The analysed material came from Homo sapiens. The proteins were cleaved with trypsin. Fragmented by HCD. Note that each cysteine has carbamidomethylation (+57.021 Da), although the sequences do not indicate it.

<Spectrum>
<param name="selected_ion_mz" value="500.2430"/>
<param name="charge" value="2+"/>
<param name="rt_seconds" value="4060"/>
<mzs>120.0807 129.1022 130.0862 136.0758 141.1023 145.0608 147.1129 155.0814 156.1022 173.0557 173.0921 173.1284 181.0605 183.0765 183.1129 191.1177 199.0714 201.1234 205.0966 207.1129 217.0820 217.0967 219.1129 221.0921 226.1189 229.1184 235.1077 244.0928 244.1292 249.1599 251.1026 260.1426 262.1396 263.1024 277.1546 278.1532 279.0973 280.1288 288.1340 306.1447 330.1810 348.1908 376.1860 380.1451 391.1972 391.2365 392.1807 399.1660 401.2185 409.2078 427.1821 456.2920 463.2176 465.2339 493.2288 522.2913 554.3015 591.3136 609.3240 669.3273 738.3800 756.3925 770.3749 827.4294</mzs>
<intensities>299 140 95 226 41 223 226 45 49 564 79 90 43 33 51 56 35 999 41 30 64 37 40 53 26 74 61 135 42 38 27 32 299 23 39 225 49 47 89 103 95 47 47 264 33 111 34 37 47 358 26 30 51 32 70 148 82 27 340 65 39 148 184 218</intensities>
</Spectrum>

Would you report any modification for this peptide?
Yes, specifically carbamylation on the N-terminus.

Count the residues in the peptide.
The peptide has 8 residues.

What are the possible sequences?
1. (carb)-EAFSLFDK [99%]

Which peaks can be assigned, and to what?
ion	m/z
y1+ +K	147.11
y2+ +D	262.14
y3+ +F	409.21
y4+ +L	522.29
y5+ +S	609.32
y6+ +F	756.39
y7+ +A	827.43
b1+ +(carb)-E	173.06
b2+ +A	244.09
y1-H2O+	129.10
y1-NH3+	130.09
y2-H2O+	244.13
y3-H2O+	391.20
y3-NH3+	392.18
y5-H2O+	591.31
y6-H2O+	738.38
a1+	145.06
internal SL-CO	173.13
internal SL-H2O	183.11
internal AF-CO	191.12
internal SL	201.12
internal FS-CO	207.11
internal FS-H2O	217.10
internal AF	219.11
internal FS	235.11
internal FD	263.10
internal AFS-H2O	288.13
internal AFS	306.14
internal FSL-H2O	330.18
internal FSL	348.19
internal LFD	376.19
internal SLFD	463.22
Imm-F	120.08

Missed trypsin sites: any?
It has none.

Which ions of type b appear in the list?
b1 and b2.